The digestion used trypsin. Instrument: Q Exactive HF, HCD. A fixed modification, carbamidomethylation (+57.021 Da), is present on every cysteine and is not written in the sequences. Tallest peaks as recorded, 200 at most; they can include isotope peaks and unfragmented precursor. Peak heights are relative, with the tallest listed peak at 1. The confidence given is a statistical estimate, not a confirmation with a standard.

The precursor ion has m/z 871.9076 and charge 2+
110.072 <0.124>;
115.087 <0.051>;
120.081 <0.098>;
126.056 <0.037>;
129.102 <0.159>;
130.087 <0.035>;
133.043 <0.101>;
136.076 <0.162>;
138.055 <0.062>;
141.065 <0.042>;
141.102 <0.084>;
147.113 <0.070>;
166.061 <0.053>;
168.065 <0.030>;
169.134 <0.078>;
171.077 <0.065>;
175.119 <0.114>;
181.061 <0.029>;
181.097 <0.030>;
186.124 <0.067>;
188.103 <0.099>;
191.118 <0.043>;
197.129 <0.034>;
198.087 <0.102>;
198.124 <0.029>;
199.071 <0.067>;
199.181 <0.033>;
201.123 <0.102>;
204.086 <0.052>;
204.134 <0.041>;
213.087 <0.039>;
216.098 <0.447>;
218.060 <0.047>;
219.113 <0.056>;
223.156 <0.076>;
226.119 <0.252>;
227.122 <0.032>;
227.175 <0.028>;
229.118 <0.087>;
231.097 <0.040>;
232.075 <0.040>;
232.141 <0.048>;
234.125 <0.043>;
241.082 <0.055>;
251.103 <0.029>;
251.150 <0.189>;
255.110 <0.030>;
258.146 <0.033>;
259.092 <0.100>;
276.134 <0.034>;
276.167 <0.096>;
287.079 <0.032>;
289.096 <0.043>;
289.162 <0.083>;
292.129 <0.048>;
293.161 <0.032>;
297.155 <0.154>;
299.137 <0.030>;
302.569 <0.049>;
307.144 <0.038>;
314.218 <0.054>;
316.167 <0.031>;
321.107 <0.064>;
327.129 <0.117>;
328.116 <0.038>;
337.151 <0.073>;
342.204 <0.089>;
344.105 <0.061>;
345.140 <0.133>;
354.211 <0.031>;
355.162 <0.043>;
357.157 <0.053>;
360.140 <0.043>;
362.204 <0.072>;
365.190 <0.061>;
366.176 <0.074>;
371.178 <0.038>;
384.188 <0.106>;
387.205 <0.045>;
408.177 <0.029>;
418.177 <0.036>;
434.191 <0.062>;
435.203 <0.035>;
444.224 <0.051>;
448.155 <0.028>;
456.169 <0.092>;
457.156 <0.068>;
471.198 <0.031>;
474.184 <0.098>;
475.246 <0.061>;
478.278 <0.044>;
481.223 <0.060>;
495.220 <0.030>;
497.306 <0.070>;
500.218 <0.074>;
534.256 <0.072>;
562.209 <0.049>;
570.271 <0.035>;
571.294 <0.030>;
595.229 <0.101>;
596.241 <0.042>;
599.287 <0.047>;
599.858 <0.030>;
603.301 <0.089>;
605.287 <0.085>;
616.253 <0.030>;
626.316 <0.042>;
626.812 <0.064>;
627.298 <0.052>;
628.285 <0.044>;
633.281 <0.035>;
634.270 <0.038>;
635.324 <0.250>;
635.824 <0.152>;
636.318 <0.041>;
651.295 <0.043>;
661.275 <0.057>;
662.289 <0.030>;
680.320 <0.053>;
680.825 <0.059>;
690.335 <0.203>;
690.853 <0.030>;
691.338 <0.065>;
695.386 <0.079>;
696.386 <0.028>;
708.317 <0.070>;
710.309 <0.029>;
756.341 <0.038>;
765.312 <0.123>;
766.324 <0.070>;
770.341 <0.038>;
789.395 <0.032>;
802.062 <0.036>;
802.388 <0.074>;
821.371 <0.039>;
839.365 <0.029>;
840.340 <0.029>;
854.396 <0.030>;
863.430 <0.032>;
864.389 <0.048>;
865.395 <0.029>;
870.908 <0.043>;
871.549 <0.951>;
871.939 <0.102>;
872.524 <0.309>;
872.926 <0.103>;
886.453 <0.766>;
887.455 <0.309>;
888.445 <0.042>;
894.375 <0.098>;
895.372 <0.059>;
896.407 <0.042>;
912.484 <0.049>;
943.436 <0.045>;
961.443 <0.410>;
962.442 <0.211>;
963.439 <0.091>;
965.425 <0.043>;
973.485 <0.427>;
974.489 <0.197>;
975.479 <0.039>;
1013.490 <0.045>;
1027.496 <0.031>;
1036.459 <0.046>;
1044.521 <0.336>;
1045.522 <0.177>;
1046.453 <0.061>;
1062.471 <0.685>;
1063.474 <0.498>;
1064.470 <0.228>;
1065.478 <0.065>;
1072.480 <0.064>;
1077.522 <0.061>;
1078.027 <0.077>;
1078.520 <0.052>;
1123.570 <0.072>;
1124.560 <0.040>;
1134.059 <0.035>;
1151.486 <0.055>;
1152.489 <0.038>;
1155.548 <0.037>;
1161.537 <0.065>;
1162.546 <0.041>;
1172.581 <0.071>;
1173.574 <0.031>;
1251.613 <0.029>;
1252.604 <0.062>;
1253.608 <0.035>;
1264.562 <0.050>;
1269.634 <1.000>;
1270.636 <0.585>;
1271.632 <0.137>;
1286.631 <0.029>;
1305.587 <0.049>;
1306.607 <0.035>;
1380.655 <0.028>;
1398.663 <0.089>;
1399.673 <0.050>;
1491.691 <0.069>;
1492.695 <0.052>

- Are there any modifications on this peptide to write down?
  No, there is none to report.

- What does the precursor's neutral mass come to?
  1741.801 Da, obtained as 2 × (m/z − 1.00728).

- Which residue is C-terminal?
  Arginine, symbol R.

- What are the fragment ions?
  175.119 y1, 232.141 y2, 289.162 y3, 475.246 y4, 603.301 y6, 690.335 y7, 789.395 y8, 886.453 y9, 973.485 y10, 1044.521 y11, 1172.581 y12, 1269.634 y13, 635.324 y13 2+, 216.098 b2, 345.140 b3, 474.184 b4, 1027.496 y11-NH3, 1155.548 y12-NH3, 1251.613 y13-H2O, 1252.604 y13-NH3, 626.316 y13-H2O 2+, 626.812 y13-NH3 2+, 1380.655 y14-H2O, 198.087 b2-H2O, 199.071 b2-NH3, 327.129 b3-H2O, 328.116 b3-NH3, 456.169 b4-H2O, 457.156 b4-NH3, 840.340 b8-NH3, 1036.459 b10-NH3, 188.103 a2, 169.134 int(PV-CO), 197.129 int(PV), 198.124 int(PQ-CO), 213.087 int(TE-H2O), 226.119 int(PQ), 231.097 int(TE), 241.082 int(EE-H2O), 259.092 int(EE), 297.155 int(PQA), 337.151 int(EPQ-H2O), 355.162 int(EPQ), 360.140 int(TEE), 384.188 int(PQAS), 227.122 int(PQ) M+1, 635.824 y13 2+ M+1, 691.338 y7 M+1, 887.455 y9 M+1, 974.489 y10 M+1, 1045.522 y11 M+1, 1253.608 y13-NH3 M+1, 1270.636 y13 M+1, 1271.632 y13 M+2

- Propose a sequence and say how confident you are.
  NTEEPQASPVSGAWGGR, 0.99
Apparently also in the isolation window: FAGCGSVPAGELCQCK, charge 2, m/z 870.88; its peaks: 147.113 y1, 219.113 b2, 276.134 b3, 307.144 y2, 435.203 y3, 595.229 y4, 708.317 y5, 894.375 y7, 1062.471 y9, 1161.537 y10, 1305.587 y12